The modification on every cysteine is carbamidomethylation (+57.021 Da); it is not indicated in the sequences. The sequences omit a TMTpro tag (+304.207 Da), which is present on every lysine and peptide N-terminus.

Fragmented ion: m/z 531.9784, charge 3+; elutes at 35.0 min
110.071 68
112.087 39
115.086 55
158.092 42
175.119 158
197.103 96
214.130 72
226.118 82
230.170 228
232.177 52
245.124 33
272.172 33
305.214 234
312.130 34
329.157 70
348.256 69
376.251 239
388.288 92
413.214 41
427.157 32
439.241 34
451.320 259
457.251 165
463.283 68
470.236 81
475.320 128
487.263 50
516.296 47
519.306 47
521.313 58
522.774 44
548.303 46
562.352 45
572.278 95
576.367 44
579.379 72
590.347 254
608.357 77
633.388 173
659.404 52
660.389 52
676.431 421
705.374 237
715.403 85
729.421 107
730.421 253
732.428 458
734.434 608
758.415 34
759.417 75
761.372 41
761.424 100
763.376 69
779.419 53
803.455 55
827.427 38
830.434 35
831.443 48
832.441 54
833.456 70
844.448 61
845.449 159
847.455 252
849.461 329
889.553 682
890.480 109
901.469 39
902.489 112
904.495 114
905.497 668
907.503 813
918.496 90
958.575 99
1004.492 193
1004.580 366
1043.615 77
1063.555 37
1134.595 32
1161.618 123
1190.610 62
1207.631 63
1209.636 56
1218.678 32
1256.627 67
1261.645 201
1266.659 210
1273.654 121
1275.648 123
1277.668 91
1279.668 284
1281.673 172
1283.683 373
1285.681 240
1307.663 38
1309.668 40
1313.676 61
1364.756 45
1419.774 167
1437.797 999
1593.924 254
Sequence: AVDN[+0.9840]GRPQK [99%]
Formula: C56[13C]14H118N16[15N]4O21
Monoisotopic mass: 1592.9131 Da
Share of listed intensity explained: 25%
Backbone bonds with an ion: 7 of 8
Measured neutral mass: 1592.913 Da
Order not fixed by the main ion series: G5-R6
Annotated peaks: [(112.087, "Imm-R-NH3"), (305.214, "cleaved tag"), (329.157, "int N[+0.9840]GR"), (348.256, "a1"), (376.251, "b1"), (439.241, "int GRPQ"), (451.320, "y1"), (475.320, "b2"), (562.352, "a3"), (579.379, "y2"), (590.347, "b3"), (659.404, "y3-NH3"), (676.431, "y3"), (705.374, "b4"), (889.553, "y5"), (901.469, "b6-NH3"), (918.496, "b6"), (1004.580, "y6"), (1218.678, "y8"), (1593.924, "precursor")]

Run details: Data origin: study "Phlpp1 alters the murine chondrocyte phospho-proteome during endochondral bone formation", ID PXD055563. The sample is from Mus musculus. The sample: material: chondrocytes; extract: total protein (unenriched); fraction: 01. Enzyme used for proteolysis: trypsin. The spectra were recorded on Orbitrap Fusion Lumos.